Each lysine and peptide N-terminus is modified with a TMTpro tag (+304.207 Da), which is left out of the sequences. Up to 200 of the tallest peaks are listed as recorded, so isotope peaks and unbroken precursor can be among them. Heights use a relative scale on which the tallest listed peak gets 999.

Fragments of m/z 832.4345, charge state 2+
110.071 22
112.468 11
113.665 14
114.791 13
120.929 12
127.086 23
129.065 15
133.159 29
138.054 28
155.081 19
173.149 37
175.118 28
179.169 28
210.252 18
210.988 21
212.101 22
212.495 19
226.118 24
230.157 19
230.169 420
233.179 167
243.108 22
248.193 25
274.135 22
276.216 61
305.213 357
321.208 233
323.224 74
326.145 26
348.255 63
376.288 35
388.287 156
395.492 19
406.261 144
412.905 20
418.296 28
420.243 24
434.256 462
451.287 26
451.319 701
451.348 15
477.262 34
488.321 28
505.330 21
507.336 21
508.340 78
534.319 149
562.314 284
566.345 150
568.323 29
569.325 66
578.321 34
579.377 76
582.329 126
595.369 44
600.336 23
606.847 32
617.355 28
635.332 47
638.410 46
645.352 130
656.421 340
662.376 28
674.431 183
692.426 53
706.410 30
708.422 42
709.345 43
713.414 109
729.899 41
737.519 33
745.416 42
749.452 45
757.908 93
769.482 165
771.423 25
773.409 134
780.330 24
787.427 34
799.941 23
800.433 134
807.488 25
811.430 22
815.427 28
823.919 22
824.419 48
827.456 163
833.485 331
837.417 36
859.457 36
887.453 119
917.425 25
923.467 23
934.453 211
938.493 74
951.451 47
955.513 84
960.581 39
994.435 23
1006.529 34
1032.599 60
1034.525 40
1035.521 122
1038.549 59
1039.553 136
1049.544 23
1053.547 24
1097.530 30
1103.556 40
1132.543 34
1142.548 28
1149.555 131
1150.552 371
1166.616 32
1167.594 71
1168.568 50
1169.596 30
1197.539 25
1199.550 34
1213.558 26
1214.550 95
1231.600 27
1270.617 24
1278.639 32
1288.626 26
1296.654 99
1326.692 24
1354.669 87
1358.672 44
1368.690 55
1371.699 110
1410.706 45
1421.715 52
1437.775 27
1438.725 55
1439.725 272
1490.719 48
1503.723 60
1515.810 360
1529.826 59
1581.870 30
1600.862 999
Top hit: EQM[Oxidation]QNFDK
Confidence in the match: 99%
PTMs: oxidation on M3; Error: +0.7 ppm; Neutral mass: 1662.854 Da
Assignments:
- whole tag, 305.213
- a1, 406.261
- b1, 434.256
- y1, 451.319
- a2, 534.319
- b2, 562.314
- y2, 566.345
- b3-64, 645.352
- b3, 709.345
- y3, 713.414
- b4-64, 773.409
- precursor-64^2, 800.433
- precursor-17^2, 823.919
- y4, 827.456
- b5-64, 887.453
- y5-17, 938.493
- b5, 951.451
- y5, 955.513
- b6-64, 1034.525
- y6-64, 1038.549
- b7-64, 1149.555
- y7-64, 1166.616

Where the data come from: The biological source of the sample is Mus musculus. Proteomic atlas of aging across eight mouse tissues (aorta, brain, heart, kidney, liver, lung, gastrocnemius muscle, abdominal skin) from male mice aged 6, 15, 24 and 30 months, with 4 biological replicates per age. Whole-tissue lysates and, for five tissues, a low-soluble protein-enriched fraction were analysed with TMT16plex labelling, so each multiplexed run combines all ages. Conditions of this sample: strain: C57BL/6J; genotype: wild type; mixed in run: ages 6, 15, 24 and 30 months. Protease used: trypsin. Instrument: Orbitrap Fusion Lumos.